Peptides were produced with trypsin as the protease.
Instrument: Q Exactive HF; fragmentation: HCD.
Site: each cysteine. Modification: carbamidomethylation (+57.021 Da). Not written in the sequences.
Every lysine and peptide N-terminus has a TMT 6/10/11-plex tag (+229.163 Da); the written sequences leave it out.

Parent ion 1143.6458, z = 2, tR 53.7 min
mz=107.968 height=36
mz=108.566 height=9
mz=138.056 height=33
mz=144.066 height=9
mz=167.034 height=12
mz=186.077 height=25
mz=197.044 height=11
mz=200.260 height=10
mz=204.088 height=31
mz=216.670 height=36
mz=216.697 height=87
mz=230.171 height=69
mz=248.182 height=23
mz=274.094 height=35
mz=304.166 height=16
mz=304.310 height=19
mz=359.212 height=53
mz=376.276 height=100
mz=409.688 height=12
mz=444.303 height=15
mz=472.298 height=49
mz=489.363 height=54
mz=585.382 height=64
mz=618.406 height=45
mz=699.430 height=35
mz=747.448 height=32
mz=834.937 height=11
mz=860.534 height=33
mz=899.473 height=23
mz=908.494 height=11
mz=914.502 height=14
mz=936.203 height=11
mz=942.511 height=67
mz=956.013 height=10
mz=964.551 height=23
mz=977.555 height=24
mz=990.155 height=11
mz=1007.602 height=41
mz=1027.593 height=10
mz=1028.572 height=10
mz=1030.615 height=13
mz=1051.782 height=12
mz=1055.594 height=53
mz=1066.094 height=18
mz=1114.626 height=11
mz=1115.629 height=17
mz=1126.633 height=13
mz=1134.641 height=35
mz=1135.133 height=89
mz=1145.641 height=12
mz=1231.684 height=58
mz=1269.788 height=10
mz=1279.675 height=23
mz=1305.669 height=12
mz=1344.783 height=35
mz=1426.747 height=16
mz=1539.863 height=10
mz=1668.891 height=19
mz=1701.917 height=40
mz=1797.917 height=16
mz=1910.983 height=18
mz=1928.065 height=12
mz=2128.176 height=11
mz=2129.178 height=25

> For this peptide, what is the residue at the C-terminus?
Lysine [K].

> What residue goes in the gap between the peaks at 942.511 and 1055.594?
The peaks are 113.083 apart, matching leucine or isoleucine (L/I) with residue mass 113.084.

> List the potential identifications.
ELINNELSHFLEEIK
Conf.: very high, 99%

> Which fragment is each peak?
cleaved tag: 230.171
b1: 359.212
y1: 376.276
a2: 444.303
b2: 472.298
y2: 489.363
b3: 585.382
y3: 618.406
b4: 699.430
y4: 747.448
b12^2+: 834.937
y5: 860.534
b13^2+: 899.473
b6: 942.511
b14^2+: 956.013
y14^2+: 964.551
y6: 1007.602
b7: 1055.594
y7-18: 1126.633
p-18^2+: 1134.641
p-17^2+: 1135.133
y8: 1231.684
b9: 1279.675
y9: 1344.783
b10: 1426.747
b11: 1539.863
b12: 1668.891
y12: 1701.917
b13: 1797.917
b14: 1910.983
y14: 1928.065

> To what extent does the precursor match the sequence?
The theoretical value, m/z 1143.6409, yields a relative error of +4.3 ppm.

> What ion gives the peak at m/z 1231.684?
m/z 1231.684 is identified as y8, representing the last 8 residues (SHFLEEIK), charge 1+.

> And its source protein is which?
Protein S100-B (S100b, P04631), residues 35 to 49.